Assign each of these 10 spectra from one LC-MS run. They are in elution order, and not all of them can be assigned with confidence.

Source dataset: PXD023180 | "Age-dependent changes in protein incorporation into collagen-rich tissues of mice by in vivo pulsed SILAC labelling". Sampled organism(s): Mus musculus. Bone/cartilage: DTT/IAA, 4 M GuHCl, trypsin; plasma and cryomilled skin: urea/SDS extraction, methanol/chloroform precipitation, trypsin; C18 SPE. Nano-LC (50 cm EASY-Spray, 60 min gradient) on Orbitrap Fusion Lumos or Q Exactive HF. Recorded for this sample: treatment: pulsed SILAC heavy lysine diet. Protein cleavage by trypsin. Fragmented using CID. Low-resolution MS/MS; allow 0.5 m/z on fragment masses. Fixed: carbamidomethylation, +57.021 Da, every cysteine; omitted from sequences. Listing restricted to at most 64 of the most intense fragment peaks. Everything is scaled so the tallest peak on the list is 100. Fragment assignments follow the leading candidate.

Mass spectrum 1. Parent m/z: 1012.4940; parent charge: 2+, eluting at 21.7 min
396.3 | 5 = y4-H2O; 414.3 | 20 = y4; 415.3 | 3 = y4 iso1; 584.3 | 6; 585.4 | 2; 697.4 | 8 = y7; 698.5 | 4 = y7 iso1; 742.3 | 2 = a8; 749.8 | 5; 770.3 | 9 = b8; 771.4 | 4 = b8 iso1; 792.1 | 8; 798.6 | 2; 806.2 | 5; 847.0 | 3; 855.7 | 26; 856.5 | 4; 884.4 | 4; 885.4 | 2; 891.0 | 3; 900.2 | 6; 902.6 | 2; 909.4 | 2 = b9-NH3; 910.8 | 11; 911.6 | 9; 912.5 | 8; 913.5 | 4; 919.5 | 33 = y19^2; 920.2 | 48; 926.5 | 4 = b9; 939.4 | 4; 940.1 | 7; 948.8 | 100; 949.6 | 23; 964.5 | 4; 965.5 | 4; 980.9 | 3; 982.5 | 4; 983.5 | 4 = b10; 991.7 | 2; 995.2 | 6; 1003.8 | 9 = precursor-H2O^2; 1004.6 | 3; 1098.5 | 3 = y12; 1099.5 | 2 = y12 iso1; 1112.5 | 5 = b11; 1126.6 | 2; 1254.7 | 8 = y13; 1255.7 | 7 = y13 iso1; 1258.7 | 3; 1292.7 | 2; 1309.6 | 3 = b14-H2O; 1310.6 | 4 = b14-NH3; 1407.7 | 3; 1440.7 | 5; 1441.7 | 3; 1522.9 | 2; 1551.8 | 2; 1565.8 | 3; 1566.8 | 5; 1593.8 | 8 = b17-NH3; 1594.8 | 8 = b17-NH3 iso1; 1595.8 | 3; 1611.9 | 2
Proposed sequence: GEP(+15.99)GARGERGEAGSP(+15.99)GIP(+15.99)GPK 70%

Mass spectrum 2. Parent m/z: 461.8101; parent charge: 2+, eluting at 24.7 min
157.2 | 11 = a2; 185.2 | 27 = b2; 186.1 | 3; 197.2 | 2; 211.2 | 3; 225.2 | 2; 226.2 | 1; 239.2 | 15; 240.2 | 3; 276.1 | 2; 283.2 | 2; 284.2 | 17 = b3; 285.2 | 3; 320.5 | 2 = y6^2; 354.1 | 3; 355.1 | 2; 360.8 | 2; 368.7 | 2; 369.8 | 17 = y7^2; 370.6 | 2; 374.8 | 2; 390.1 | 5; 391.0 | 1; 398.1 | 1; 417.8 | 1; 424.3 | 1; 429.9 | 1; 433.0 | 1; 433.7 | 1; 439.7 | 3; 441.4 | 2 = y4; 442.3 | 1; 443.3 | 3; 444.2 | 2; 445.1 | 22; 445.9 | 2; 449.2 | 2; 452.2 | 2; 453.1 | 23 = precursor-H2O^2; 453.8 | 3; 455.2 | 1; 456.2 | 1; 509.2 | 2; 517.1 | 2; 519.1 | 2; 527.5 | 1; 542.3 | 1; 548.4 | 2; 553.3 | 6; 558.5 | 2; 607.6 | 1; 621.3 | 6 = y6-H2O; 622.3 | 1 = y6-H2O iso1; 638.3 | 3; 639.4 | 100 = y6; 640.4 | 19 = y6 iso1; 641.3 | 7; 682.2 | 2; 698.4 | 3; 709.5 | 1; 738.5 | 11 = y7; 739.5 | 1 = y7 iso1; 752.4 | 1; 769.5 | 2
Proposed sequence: ALVPTPGK(+6.02)K(+6.02) 98%
Modifications: a heavy SILAC label on K8 and a heavy SILAC label on K9; Calculated mass: 921.6050 Da; Protein: Nucleolin (Ncl, P09405)

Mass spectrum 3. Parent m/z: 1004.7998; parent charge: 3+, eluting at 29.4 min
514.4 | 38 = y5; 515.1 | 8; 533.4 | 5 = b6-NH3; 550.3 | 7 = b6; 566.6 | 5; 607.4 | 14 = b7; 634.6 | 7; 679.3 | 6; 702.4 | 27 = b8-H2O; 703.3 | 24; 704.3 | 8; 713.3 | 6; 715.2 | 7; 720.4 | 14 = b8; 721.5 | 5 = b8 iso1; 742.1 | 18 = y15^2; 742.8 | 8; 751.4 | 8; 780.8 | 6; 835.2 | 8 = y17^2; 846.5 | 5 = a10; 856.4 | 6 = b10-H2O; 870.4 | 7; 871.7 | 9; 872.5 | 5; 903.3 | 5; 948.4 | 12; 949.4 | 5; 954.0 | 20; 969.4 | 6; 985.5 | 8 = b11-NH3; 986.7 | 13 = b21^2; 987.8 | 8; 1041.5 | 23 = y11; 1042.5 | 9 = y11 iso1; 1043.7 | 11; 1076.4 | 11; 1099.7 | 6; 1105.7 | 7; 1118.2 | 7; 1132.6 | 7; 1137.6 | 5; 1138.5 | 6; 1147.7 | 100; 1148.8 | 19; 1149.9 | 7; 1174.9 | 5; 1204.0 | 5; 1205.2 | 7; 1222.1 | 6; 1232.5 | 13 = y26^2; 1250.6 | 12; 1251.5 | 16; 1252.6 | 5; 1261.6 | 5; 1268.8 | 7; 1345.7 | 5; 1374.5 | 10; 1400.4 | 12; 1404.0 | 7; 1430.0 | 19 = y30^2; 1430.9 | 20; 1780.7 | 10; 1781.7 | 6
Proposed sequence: GPP(+15.99)GPQGLPGQP(+15.99)GTAGEP(+15.99)GRDGNPGSDGQPGR 30% / GPP(+15.99)GPQGLP(+15.99)GQPGTAGEP(+15.99)GRDGNPGSDGQPGR 5%

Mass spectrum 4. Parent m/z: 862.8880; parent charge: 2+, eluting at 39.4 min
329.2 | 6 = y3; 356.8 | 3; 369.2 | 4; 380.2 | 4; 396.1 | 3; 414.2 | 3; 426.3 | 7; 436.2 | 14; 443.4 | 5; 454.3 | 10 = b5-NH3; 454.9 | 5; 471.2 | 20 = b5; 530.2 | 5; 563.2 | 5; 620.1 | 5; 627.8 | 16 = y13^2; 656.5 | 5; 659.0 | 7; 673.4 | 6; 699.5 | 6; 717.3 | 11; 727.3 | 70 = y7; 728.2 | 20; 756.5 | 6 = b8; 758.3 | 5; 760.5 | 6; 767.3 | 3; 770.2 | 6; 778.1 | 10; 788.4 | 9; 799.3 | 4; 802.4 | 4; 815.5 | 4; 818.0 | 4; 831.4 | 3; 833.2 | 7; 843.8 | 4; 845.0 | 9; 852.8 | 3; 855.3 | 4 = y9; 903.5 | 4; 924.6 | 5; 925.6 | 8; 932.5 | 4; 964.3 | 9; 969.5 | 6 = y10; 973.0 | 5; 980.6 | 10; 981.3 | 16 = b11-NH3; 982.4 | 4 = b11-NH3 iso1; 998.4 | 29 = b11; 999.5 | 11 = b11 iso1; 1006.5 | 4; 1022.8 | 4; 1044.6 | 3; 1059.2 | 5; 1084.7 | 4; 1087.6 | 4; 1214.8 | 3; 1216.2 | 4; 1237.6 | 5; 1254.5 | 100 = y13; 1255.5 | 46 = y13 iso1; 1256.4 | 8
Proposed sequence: GENGLP(+15.99)GDNGAP(+15.99)GPMGPR 30%

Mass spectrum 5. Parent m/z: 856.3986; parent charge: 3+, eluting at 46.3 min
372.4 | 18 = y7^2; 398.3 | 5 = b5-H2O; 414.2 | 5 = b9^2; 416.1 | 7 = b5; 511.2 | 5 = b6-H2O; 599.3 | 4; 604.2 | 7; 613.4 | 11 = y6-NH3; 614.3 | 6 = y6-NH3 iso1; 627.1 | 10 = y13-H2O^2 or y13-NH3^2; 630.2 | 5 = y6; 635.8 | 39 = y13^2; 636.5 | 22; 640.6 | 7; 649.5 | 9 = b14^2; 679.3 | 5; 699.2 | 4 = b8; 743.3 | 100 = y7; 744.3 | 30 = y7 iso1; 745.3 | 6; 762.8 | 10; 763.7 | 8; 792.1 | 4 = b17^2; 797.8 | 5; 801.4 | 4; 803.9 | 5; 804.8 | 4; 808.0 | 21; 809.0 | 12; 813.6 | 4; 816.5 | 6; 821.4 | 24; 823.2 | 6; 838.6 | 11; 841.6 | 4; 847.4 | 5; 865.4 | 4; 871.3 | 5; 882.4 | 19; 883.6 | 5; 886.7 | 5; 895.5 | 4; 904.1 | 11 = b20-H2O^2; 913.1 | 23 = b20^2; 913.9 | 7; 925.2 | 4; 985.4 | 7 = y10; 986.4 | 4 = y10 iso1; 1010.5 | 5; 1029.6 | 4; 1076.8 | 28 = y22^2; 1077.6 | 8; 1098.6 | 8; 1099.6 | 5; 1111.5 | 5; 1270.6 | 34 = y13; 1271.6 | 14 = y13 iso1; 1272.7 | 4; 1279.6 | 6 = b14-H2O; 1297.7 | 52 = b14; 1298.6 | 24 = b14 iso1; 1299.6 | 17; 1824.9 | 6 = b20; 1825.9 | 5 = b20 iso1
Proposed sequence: GETGAP(+15.99)GLKGENGLP(+15.99)GDNGAP(+15.99)GPM(+15.99)GPR 20% / GETGAP(+15.99)GLKGENGLP(+15.99)GDNGAP(+15.99)GP(+15.99)MGPR 10% / GETGAP(+15.99)GLKGENGLP(+15.99)GDNGAP(+15.99)GPMGP(+15.99)R 10%

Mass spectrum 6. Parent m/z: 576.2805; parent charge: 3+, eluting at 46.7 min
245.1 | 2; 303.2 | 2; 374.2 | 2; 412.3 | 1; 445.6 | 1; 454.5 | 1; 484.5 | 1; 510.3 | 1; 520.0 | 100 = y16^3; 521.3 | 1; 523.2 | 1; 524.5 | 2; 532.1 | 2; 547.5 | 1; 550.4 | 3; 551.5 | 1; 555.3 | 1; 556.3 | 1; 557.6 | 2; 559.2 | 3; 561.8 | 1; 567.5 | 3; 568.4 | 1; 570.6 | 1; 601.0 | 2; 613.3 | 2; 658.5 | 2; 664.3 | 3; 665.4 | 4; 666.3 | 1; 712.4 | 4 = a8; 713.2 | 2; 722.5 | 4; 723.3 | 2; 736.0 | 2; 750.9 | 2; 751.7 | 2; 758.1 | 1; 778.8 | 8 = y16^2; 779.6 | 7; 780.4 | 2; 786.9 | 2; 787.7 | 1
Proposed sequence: GLP(+15.99)GADGRAGVM(+15.99)GPP(+15.99)GNR 35%

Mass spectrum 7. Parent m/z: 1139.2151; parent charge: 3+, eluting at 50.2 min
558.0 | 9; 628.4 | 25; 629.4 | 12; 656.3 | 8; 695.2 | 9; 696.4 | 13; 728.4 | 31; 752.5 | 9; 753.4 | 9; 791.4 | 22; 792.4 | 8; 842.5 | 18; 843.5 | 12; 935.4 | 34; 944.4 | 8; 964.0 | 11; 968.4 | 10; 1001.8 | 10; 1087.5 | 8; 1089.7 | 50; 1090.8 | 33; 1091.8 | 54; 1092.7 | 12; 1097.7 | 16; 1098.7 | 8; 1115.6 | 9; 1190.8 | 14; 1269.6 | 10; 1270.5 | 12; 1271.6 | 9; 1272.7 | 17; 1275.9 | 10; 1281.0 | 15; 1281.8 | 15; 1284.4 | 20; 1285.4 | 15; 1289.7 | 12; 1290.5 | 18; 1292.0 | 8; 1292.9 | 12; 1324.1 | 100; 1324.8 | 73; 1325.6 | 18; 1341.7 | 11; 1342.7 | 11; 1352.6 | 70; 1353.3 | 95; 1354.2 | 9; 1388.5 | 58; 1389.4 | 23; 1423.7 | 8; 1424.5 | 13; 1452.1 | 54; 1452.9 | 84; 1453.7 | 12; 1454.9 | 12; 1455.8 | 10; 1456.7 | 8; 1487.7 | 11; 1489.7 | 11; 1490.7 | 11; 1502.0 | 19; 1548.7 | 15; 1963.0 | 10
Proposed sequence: no reliable match

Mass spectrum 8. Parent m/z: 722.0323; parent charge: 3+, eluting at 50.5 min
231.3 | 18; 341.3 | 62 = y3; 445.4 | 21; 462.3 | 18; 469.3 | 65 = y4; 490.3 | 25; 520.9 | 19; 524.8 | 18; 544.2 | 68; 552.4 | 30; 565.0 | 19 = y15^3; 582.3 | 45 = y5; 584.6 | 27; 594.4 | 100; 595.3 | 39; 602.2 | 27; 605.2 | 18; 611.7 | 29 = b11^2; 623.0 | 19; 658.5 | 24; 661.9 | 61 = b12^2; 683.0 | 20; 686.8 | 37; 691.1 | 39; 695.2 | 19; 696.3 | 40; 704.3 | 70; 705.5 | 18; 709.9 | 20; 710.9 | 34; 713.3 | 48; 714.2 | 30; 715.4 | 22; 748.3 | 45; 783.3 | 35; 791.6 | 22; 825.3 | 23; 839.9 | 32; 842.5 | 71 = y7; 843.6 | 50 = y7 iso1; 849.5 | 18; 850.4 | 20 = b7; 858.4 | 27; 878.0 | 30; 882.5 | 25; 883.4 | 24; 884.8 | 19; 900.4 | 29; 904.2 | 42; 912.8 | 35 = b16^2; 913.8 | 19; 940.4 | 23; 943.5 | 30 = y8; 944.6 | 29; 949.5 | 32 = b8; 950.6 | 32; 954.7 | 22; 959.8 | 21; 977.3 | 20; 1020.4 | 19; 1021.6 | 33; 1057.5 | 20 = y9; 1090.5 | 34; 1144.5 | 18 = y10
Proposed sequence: TEELNK(+6.02)EVASNTEMIQTSK(+6.02) 99%
Modifications: a heavy SILAC label on K6 and a heavy SILAC label on K19; Calculated mass: 2163.0768 Da; Protein: Keratin, type I cytoskeletal 15 (Krt15, Q61414)

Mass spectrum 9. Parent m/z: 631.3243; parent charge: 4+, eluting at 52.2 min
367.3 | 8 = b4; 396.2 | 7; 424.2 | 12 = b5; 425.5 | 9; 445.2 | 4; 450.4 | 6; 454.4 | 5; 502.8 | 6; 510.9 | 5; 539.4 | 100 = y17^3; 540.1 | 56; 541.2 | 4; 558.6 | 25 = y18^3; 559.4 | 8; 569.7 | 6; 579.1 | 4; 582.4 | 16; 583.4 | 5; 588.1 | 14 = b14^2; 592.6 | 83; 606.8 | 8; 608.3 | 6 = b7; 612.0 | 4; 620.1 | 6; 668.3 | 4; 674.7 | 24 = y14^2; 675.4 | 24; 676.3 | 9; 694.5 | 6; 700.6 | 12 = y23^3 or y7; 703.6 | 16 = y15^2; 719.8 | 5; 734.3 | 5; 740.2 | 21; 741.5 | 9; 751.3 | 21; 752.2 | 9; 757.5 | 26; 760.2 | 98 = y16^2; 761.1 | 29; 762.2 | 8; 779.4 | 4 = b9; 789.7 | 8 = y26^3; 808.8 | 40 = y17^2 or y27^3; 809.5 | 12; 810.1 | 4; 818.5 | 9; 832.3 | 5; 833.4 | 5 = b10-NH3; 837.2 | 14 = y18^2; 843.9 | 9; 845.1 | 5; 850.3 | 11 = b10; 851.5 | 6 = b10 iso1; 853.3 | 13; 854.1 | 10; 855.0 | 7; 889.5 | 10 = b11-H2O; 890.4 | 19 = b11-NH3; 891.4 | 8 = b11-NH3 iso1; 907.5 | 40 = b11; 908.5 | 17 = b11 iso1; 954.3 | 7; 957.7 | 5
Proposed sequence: VGPP(+15.99)GPSGNAGPP(+15.99)GPP(+15.99)GPVGKEGGKGPR 65%

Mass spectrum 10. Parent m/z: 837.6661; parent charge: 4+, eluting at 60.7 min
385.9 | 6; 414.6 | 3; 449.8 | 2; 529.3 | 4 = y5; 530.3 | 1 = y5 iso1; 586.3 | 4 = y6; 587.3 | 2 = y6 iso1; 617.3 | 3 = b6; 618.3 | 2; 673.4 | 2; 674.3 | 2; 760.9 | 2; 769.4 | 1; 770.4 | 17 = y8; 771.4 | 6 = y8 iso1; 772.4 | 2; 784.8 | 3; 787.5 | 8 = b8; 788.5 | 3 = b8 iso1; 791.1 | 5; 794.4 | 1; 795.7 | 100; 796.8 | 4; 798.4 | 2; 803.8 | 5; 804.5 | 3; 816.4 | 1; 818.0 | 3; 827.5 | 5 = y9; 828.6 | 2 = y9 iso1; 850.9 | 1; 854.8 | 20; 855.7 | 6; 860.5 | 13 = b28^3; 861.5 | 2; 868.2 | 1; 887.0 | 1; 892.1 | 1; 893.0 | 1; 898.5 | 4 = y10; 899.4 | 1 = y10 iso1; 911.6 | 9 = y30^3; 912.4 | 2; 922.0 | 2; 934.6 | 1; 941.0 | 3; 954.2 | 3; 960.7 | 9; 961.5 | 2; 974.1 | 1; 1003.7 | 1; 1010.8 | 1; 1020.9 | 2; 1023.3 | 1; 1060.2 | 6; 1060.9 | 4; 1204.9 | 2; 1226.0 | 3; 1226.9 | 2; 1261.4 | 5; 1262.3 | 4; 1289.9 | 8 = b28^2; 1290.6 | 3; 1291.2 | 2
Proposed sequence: GLP(+15.99)GEFGLP(+15.99)GPAGPRGERGTP(+15.99)GESGAAGPSGPIGSR 30%